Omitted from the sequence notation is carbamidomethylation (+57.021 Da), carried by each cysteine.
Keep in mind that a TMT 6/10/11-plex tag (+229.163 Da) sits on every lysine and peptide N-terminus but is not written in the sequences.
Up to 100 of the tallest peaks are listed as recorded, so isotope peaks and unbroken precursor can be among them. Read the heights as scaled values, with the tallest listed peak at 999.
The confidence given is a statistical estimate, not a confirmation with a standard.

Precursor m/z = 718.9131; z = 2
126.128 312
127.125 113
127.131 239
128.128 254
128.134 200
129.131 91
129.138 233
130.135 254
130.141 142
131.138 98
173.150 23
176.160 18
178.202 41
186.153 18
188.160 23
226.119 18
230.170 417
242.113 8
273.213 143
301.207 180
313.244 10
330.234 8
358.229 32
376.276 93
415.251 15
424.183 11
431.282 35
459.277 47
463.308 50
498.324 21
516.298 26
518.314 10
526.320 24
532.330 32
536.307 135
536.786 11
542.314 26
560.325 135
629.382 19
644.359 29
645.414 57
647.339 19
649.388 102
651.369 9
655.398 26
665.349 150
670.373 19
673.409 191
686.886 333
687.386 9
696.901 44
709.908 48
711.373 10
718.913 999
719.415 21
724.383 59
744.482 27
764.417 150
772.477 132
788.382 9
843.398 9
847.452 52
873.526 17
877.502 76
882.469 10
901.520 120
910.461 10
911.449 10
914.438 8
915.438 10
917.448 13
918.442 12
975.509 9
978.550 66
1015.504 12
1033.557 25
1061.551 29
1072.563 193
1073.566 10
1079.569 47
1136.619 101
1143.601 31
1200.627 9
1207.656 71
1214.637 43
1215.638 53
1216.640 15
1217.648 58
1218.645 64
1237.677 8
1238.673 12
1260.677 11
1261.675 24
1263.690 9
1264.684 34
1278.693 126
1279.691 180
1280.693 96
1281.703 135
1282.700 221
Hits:
- AGTTLVECK - firm, 99%
Formula: C56[13C]8H111N13[15N]2O19S | Mass error: +0.4 ppm | Explained intensity: 68% | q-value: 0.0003 | Protein match: Probable imidazolonepropionase (Amdhd1, Q9DBA8) | Measured neutral mass: 1435.812 Da | Residues whose order the peaks leave open: none
Fragment matches: 376.276: y_1 +K, 536.307: y_2 +C, 665.349: y_3 +E, 764.417: y_4 +V, 877.502: y_5 +L, 978.550: y_6 +T, 1136.619: y_8 +GT, 301.207: b_1 +A, 358.229: b_2 +G, 459.277: b_3 +T, 560.325: b_4 +T, 673.409: b_5 +L, 772.477: b_6 +V, 901.520: b_7 +E, 1061.551: b_8 +C, 647.339: y_3-H2O, 542.314: b_4-H2O, 655.398: b_5-H2O, 273.213: a_1, 330.234: a_2, 431.282: a_3, 532.330: a_4, 645.414: a_5, 744.482: a_6, 873.526: a_7, 1033.557: a_8, 709.908: p-H2O^2, 718.913: p^2, 230.170: tag ion, 126.128: tag reporter, 127.125: tag reporter, 127.131: tag reporter, 128.128: tag reporter, 128.134: tag reporter, 129.131: tag reporter, 129.138: tag reporter, 130.135: tag reporter, 130.141: tag reporter, 131.138: tag reporter, 719.415: p^2 13C
Another precursor seems to contribute: APQM(ox)DWSK, charge 2, m/z 718.88; its peaks: 463.308: y_2, 526.320: b_3, 649.388: y_3, 788.382: b_5, 911.449: y_5

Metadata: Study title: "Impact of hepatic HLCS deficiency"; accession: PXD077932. The specimen is from Mus musculus. Recorded for this sample: run type: fraction series; material: liver; genotype: Hlcs floxed; time: 24 h fasted; tmt mix: eGFP-injected control and iCre-injected Hlcs liver knockout; fraction: 3. Enzyme: trypsin. Acquired on Orbitrap Fusion Lumos with HCD.